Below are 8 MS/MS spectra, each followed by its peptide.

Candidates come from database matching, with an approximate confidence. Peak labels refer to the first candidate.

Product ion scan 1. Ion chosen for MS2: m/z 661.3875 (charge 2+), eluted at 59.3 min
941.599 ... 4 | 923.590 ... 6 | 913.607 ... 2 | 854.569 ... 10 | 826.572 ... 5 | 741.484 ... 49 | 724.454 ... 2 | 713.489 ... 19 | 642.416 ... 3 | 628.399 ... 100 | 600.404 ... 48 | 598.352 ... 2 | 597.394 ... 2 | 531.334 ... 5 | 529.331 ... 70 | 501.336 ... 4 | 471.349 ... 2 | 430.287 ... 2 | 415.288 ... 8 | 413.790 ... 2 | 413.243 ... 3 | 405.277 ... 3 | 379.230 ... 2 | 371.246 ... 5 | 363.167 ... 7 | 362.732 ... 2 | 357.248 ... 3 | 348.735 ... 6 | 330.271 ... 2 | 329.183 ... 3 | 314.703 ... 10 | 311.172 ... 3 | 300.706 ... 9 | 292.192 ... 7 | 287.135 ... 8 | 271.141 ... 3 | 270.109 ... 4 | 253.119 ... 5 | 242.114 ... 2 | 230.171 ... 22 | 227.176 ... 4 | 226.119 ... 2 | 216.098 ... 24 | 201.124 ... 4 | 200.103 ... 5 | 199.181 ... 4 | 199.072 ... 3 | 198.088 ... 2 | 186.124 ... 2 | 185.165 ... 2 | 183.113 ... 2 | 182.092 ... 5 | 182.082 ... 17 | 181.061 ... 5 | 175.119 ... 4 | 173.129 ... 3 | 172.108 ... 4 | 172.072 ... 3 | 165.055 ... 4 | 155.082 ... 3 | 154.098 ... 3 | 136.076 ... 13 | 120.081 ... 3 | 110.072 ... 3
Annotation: y1 +Y = 182.08; y2 +A = 253.12; b2 +K(+229.16)G = 415.29; b3 +N = 529.33; b4 +V = 628.40; b5 +I = 741.48; b5++ = 371.25; b6 +L = 854.57; b7 +S = 941.60; y3-H2O = 363.17; b5-NH3 = 724.45; b5-NH3++ = 362.73; b7-H2O = 923.59; a1 = 330.27; a3 = 501.34; a4 = 600.40; a5 = 713.49; a6 = 826.57; a7 = 913.61; GN internal = 172.07; QA-CO internal = 172.11; LS-CO internal = 173.13; LS-H2O internal = 183.11; SQ-H2O internal = 198.09; IL-CO internal = 199.18; QA internal = 200.10; LS internal = 201.12; SQ internal = 216.10; IL internal = 227.18; GNV internal = 271.14; SQA internal = 287.14; LSQ-H2O internal = 311.17; LSQ internal = 329.18; imm(Y) = 136.08; whole tag = 230.17
Potential peptides: {"K(+229.16)GNVILSQAY": "probable, 95%"}
Precursor error: +0.0 ppm | Explained intensity: 81% | Order not fixed by the main ion series: K1-G2

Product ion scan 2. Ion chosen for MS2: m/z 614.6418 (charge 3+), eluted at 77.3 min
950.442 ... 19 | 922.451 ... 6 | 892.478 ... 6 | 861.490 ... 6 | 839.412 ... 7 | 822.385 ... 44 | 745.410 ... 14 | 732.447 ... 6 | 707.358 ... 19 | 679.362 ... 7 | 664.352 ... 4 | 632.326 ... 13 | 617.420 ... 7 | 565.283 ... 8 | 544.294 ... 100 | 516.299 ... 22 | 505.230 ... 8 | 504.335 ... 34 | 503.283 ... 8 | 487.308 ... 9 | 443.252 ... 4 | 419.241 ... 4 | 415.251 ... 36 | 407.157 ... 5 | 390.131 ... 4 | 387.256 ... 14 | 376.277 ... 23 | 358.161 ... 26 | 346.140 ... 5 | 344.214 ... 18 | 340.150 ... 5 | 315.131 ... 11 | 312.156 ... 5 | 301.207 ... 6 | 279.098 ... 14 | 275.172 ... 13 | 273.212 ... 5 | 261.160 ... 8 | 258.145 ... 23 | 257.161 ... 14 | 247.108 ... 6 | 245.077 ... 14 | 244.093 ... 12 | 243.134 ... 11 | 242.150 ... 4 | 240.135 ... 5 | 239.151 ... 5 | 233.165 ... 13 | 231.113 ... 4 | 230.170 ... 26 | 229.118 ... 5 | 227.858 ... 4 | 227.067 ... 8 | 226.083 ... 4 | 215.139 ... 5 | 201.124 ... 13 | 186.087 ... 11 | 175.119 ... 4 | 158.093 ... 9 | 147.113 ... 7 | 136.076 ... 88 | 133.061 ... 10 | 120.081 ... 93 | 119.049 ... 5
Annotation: y1 +K(+229.16) = 376.28; y2 +Q = 504.34; y3 +I = 617.42; y4 +D = 732.45; y5 +E = 861.49; b2 +NA = 186.09; b3 +E = 315.13; y2-NH3 = 487.31; a2 = 158.09; LED-H2O internal = 340.15; LED internal = 358.16; YDQ internal = 407.16; FLED internal = 505.23; imm(F) = 120.08; imm(Y) = 136.08; whole tag = 230.17
Potential peptides: {"NAEYDQFLEDIQK(+229.16)": "probable, 95%"}
Precursor error: -0.6 ppm | Explained intensity: 38% | Order not fixed by the main ion series: N1-A2, Y4-L8

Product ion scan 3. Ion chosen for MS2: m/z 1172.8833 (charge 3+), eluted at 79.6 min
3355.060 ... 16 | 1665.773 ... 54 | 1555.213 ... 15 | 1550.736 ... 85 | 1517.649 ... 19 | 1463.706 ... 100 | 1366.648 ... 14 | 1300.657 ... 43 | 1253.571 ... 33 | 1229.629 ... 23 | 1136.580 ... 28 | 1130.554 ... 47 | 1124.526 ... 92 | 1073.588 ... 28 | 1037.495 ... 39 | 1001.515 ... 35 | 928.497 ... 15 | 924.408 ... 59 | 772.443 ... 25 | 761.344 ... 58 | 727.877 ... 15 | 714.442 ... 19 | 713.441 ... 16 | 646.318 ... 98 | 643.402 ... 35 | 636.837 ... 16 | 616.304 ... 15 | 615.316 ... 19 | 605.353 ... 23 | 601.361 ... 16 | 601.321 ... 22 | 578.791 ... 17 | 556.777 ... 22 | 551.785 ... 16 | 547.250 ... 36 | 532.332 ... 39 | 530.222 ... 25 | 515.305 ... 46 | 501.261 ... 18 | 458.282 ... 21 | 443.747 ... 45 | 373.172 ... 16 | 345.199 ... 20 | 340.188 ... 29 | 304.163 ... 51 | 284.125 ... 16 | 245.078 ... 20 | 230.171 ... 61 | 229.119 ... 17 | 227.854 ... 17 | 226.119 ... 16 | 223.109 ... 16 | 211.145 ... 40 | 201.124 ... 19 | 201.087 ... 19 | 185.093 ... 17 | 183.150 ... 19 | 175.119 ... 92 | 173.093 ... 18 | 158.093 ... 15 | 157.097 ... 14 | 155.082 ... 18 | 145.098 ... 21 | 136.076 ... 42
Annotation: y1 +R = 175.12; y2 +E = 304.16; y4 +NE = 547.25; y5 +V = 646.32; y6 +D = 761.34; y7 +Y = 924.41; y8 +L = 1037.50; y9 +S = 1124.53; y10 +E = 1253.57; y11 +L = 1366.65; y12 +P = 1463.71; y13 +S = 1550.74; y14 +D = 1665.77; b2 +DL = 229.12; b4 +GK(+229.16) = 643.40; b5 +E = 772.44; b6++ +N = 443.75; b7 +D = 1001.52; b7++ = 501.26; b8 +E = 1130.55; b9 +V = 1229.63; b9++ = 615.32; b10 +A = 1300.66; y1-NH3 = 158.09; y4-NH3 = 530.22; b8-H2O++ = 556.78; b12-H2O++ = 727.88; a2 = 201.12; AT-CO internal = 145.10; AT-H2O internal = 155.08; SP-CO internal = 157.10; AT internal = 173.09; PL-CO internal = 183.15; SP internal = 185.09; AE internal = 201.09; PL internal = 211.15; DE internal = 245.08; PLE internal = 340.19; ATAE internal = 373.17; imm(Y) = 136.08; whole tag = 230.17
Potential peptides: {"DLGK(+229.16)ENDEVATAESYDSPLESLYDVNEER": "confident, 99%"}
Precursor error: +0.4 ppm | Explained intensity: 77% | Order not fixed by the main ion series: D1-L2, G3-K4, T11-Y15, N26-E27

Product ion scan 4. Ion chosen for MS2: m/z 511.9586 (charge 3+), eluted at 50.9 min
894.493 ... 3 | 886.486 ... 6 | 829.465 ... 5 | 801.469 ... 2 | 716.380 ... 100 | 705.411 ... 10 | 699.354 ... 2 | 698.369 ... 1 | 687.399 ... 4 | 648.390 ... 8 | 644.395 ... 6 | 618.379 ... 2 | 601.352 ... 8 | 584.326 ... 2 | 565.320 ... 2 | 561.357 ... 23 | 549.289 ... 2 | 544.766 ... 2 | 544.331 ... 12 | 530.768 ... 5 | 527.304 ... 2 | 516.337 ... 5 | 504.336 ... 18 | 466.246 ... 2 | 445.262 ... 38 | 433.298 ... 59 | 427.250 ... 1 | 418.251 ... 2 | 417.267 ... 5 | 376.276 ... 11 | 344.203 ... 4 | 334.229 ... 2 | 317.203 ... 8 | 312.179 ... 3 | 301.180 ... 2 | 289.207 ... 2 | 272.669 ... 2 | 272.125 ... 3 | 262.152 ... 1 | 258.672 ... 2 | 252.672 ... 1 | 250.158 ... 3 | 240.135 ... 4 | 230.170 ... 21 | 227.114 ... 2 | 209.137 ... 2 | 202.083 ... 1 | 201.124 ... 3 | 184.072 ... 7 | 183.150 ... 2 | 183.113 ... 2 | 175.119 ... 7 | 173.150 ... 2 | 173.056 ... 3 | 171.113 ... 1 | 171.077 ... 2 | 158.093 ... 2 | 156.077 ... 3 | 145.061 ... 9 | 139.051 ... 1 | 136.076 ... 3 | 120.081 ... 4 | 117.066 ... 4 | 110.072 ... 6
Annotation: y1 +K(+229.16) = 376.28; y2 +G = 433.30; y3 +A = 504.34; y3++ = 252.67; y4 +G = 561.36; y5 +S = 648.39; y6 +G = 705.41; b1 +(+229.16)-S = 317.20; b2 +Q = 445.26; b3 +V = 544.33; b4 +G = 601.35; b5 +D = 716.38; b6 +L = 829.47; b7 +G = 886.49; y4-NH3++ = 272.67; y6-H2O = 687.40; y6-H2O++ = 344.20; y7-NH3 = 801.47; b2-H2O = 427.25; b3-NH3 = 527.30; b4-NH3 = 584.33; b5-H2O = 698.37; b5-NH3 = 699.35; a1 = 289.21; a2 = 417.27; a3 = 516.34; GS-CO internal = 117.07; GS internal = 145.06; LG internal = 171.11; GD internal = 173.06; GSG-H2O internal = 184.07; GSG internal = 202.08; VGD internal = 272.13; whole tag = 230.17
Potential peptides: {"(+229.16)-SQVGDLGSGAGK(+229.16)": "confident, 99%"}
Precursor error: -1.6 ppm | Explained intensity: 82% | Order not fixed by the main ion series: none

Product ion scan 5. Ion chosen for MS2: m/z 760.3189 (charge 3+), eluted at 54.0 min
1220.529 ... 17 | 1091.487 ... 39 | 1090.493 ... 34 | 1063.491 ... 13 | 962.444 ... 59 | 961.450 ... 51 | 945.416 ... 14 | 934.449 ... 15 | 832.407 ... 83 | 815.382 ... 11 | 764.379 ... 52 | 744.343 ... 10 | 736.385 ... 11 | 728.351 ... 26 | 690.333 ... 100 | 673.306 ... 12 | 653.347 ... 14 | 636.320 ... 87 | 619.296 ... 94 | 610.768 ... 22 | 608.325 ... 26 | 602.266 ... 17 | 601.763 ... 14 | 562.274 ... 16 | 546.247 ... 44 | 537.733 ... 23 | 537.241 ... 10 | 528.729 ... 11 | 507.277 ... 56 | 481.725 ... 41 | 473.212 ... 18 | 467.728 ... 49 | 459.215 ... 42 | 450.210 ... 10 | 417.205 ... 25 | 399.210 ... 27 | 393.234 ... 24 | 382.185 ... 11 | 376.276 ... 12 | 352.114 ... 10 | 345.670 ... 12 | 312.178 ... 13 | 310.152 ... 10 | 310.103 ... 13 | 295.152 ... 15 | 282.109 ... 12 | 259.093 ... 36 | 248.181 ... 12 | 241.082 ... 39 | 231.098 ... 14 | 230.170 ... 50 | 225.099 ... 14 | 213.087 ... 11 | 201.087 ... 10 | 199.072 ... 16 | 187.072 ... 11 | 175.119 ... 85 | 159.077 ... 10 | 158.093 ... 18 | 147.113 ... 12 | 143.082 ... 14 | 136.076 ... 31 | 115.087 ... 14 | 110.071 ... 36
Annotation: y1 +R = 175.12; y2 +H = 312.18; y3 +S = 399.21; y4 +Y = 562.27; y5 +G = 619.30; y5++ = 310.15; y6 +A = 690.33; y6++ = 345.67; y8 +AA = 832.41; y9 +E = 961.45; y10 +E = 1090.49; b1 +(+229.16)-Y = 393.23; b2 +N = 507.28; b3 +E = 636.32; b4 +Q = 764.38; y1-NH3 = 158.09; y2-NH3 = 295.15; y3-NH3 = 382.19; y5-NH3 = 602.27; y6-NH3 = 673.31; y7-NH3 = 744.34; y8-NH3 = 815.38; y10-NH3++ = 537.24; y11-NH3++ = 601.76; b6-H3PO4 = 962.44; b7-H3PO4 = 1091.49; b8-H3PO4 = 1220.53; a3 = 608.33; a4 = 736.39; AA-CO internal = 115.09; AA internal = 143.08; EA internal = 201.09; SH internal = 225.10; EE-CO internal = 231.10; EE-H2O internal = 241.08; EE internal = 259.09; imm(H) = 110.07; imm(Y) = 136.08; whole tag = 230.17
Potential peptides: {"(+229.16)-YNEQS(+79.97)EEEEAAAGYSHR": "confident, 98%"}
Precursor error: -1.3 ppm | Explained intensity: 72% | Order not fixed by the main ion series: S5-E7

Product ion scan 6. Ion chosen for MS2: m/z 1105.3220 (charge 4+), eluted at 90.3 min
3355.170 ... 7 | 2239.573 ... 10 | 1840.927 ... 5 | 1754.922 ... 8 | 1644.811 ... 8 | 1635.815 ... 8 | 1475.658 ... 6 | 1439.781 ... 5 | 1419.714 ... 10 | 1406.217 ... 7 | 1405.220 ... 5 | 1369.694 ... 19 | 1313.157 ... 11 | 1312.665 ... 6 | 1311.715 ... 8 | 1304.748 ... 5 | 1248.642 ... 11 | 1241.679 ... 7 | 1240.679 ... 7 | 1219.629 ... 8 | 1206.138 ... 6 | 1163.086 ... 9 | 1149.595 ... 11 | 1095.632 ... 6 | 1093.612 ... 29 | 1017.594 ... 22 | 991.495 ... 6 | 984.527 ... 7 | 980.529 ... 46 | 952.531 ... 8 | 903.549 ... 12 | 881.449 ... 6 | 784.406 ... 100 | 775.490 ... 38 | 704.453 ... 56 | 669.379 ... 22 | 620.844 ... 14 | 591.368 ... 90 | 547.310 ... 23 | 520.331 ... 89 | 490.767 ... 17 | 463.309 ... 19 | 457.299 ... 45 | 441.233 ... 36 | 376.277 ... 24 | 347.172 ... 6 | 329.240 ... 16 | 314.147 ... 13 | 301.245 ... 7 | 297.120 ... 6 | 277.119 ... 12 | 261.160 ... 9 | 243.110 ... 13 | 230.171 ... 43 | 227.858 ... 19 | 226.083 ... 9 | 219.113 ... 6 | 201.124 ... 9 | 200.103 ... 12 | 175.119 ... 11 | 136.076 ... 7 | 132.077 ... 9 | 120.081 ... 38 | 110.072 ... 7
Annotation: y1 +K(+229.16) = 376.28; y2 +S = 463.31; y3 +G = 520.33; y4 +A = 591.37; y5 +L = 704.45; y6 +A = 775.49; y7 +Q = 903.55; y8 +N = 1017.59; y11 +SSL = 1304.75; b1 +(+229.16)-V = 329.24; b2 +Q = 457.30; b4 +PD = 669.38; b5 +D = 784.41; b7 +PV = 980.53; b8 +L = 1093.61; b9 +F = 1240.68; b10 +A = 1311.72; b11 +Q = 1439.78; b14 +LSN(+0.98) = 1754.92; b16++ +GR = 984.53; b19++ +DNQ = 1163.09; b20++ +L = 1219.63; b22++ +GE = 1312.67; b23++ +N = 1369.69; a1 = 301.25; a7 = 952.53; AQ internal = 200.10; LS internal = 201.12; FA internal = 219.11; NQ internal = 243.11; LF internal = 261.16; FE internal = 277.12; NQA internal = 314.15; FAQ internal = 347.17; imm(F) = 120.08; whole tag = 230.17; b9 iso1 = 1241.68; b22++ iso1 = 1313.16
Potential peptides: {"(+229.16)-VQPDDPVLFAQLSN(+0.98)GRDNQLGENVFESSLNQALAGSK(+229.16) selected as M+1": "probable, 90%"}
Explained intensity: 77% | Order not fixed by the main ion series: P3-D4, P6-V7, L12-N14, G15-R16, D17-Q19, G21-E22, V24-E26, S27-L29

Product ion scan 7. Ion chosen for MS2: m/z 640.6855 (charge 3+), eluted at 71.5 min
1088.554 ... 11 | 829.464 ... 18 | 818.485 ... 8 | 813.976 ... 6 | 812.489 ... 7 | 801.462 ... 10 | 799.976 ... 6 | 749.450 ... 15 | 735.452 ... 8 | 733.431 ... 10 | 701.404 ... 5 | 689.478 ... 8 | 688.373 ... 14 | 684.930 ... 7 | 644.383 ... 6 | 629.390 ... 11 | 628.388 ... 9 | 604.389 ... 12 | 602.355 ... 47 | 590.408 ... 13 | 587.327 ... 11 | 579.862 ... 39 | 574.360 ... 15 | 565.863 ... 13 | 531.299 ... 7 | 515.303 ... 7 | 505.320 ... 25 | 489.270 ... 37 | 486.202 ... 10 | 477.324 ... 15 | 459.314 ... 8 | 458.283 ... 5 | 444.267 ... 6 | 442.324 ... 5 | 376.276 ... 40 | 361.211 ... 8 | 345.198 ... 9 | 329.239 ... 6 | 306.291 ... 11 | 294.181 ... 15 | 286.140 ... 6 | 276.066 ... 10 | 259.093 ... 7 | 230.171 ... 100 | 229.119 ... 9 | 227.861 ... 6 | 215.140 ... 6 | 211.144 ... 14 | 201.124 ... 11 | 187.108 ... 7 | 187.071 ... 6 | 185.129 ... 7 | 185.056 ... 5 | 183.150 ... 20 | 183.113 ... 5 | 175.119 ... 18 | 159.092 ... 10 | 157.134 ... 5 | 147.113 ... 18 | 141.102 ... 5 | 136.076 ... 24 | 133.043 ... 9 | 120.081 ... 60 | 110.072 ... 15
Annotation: y1 +K(+229.16) = 376.28; y2 +E = 505.32; y3 +V = 604.39; y4 +E = 733.43; b1 +(+229.16)-M = 361.21; b2 +Q = 489.27; b3 +I = 602.36; b5 +PL = 812.49; y3-NH3++ = 294.18; a3 = 574.36; PLC(+57.02)D internal = 486.20; imm(C(cam)) = 133.04; whole tag = 230.17
Potential peptides: {"(+229.16)-MQIPLC(+57.02)DVEVEK(+229.16) selected as M+1": "confident, 99%"}
Explained intensity: 37% | Order not fixed by the main ion series: P4-L5, C6-V8

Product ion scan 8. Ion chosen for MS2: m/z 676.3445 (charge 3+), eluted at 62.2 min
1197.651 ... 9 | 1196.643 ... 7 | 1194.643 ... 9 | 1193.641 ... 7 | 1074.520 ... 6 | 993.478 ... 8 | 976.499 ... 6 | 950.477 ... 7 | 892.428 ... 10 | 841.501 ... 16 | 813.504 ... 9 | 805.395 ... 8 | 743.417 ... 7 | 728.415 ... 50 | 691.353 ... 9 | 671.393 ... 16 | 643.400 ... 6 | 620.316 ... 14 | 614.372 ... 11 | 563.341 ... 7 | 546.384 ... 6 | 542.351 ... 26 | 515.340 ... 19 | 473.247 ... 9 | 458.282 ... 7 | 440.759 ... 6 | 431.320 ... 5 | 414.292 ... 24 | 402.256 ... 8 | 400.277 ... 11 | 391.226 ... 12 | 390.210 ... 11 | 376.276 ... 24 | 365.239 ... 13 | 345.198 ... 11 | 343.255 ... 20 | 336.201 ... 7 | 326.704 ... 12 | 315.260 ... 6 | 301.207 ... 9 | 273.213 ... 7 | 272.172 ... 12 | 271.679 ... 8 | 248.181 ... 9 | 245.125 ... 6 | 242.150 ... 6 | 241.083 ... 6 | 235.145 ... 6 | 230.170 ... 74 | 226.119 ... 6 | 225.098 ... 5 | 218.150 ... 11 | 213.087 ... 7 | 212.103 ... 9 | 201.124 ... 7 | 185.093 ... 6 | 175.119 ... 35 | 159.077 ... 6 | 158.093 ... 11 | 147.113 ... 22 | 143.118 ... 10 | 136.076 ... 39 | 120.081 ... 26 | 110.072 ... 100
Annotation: y1 +R = 175.12; y4 +GAS = 390.21; b1 +(+229.16)-L = 343.26; b2 +A = 414.29; b3 +Q = 542.35; b4 +E = 671.39; b5 +G = 728.42; b6 +L = 841.50; y1-NH3 = 158.09; y2-NH3 = 245.13; y5-CH4SO = 473.25; y6-CH4SO = 620.32; y7-CH4SO = 691.35; y8-CH4SO = 805.40; y9-CH4SO = 892.43; y10-CH4SO = 993.48; a1 = 315.26; a4 = 643.40; a6 = 813.50; imm(F) = 120.08; whole tag = 230.17
Potential peptides: {"(+229.16)-LAQEGLQTSNAFM(+15.99)GASR selected as M+1": "probable, 95%"}
Explained intensity: 44% | Order not fixed by the main ion series: Q7-M13, G14-S16

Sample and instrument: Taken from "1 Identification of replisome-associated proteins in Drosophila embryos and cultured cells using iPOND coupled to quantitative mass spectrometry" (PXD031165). Sampled organism(s): Drosophila melanogaster. Protease for the digest: trypsin. The fragmentation method was HCD.